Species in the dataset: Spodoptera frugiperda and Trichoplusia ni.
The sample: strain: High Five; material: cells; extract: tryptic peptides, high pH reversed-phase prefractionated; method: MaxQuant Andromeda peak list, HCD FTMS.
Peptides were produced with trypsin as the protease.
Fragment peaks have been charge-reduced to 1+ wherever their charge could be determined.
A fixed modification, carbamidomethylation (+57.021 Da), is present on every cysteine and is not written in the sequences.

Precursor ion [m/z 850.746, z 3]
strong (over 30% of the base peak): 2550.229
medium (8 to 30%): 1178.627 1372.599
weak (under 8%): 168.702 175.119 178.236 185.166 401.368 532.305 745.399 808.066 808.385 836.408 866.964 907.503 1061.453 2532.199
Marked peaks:
175.119 → y1
907.503 → y8
532.305 → y9^2
1178.627 → y10
745.399 → y13^2
1061.453 → b9
1372.599 → b12
2550.229 → parent
ID: ERDTMGELEVPDDRLYGAQTVR (confidence 0.60)
Precursor neutral mass: 2549.216 Da